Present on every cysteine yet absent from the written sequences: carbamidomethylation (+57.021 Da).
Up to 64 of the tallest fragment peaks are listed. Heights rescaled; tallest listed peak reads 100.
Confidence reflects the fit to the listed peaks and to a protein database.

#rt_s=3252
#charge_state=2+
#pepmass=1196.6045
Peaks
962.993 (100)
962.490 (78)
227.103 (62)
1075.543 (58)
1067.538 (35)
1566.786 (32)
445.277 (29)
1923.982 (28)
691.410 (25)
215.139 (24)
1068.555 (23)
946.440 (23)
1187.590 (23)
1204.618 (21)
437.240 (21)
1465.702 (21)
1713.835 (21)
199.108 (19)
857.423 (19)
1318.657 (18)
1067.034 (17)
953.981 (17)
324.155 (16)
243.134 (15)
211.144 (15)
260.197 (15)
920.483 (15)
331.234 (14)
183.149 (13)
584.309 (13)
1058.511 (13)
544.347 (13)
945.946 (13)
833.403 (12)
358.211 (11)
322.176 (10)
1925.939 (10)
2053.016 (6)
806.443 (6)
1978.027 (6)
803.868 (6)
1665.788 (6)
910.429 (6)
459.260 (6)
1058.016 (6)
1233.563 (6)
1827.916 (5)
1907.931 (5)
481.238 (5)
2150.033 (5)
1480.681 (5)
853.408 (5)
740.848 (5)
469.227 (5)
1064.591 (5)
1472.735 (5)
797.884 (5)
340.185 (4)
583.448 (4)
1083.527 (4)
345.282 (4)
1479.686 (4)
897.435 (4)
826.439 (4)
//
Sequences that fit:
1. ELPEPLFTFNHFNDFVNAIK (99%)
Mods: none; Chemical formula: C114H162N26O31; Error: +1.9 ppm; Backbone bonds with an ion: 16 of 19; Protein match: Rho GTPase-activating protein 12 (ARHGAP12, Q8IWW6); Taxon: Homo sapiens; Observed mass: 2391.194 Da; Stretches of unproven order: E1-L2, P5-L6, I19-K20
Fragment ions: 183.15: int LP-CO, 199.11: int PE-CO, 211.14: int LP, 215.14: a2, 227.10: int PE, 243.13: b2, 260.20: y2, 322.18: b3-H2O, 324.16: int PEP, 331.23: y3, 340.19: b3, 358.21: int PLF, 437.24: int LPEP, 445.28: y4, 459.26: int PLFT, 469.23: b4, 544.35: y5, 584.31: int PEPLF, 691.41: y6, 806.44: y7, 826.44: b7, 857.42: y14++, 920.48: y8, 953.98: y16-NH3++, 962.49: y16++, 962.99: y16++ M+1, 1058.02: b18-H2O++, 1058.51: b18-NH3++, 1067.03: y18-NH3++, 1067.54: y9, 1075.54: y18++, 1187.59: precursor-H2O++, 1204.62: y10, 1318.66: y11, 1465.70: y12, 1472.74: b12, 1566.79: y13, 1713.84: y14, 1923.98: y16, 2053.02: y17, 2150.03: y18

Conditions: The material is from Homo sapiens. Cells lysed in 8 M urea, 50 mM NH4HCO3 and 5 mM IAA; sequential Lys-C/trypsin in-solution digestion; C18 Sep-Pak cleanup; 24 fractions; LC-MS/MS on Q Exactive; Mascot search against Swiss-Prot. Sample conditions: run type: fraction series; strain: MHCC97H; material: cells; health: hepatocellular carcinoma; method: Q Exactive, data-dependent LC-MS/MS; fraction: fraction 18. Fragmentation used: HCD.